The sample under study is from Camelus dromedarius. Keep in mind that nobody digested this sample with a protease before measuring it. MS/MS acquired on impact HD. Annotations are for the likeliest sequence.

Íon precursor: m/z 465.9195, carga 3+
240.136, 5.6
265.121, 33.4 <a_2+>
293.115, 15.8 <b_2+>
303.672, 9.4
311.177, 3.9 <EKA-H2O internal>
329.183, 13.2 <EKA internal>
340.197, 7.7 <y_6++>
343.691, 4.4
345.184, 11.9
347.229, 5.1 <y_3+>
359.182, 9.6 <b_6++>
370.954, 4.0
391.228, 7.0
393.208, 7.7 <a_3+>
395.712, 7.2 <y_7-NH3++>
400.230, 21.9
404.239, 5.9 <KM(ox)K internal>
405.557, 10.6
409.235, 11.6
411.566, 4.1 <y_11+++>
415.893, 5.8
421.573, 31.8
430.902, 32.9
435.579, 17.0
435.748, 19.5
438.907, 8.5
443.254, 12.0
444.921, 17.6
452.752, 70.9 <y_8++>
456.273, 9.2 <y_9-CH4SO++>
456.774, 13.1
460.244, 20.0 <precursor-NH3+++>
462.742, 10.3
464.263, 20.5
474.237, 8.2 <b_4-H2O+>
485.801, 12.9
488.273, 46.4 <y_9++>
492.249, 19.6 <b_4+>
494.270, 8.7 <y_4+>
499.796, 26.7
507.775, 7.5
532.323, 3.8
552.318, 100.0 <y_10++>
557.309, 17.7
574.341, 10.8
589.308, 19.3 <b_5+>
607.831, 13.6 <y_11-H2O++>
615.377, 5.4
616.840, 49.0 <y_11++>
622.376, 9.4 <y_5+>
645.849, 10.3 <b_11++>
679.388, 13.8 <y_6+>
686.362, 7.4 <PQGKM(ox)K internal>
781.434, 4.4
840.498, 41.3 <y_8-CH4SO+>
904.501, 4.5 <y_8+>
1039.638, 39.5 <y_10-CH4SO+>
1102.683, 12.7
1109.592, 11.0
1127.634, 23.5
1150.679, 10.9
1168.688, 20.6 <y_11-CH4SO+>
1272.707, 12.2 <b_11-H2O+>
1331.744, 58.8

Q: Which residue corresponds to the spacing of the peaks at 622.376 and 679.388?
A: Here the gap is 57.012, a match for glycine (G) with its residue mass of 57.021.

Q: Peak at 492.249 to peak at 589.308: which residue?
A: They sit 97.059 apart, and that matches proline (P) (residue mass 97.053).

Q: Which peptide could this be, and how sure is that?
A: YEKAPQGKM(ox)KLS
Est. probability: 99%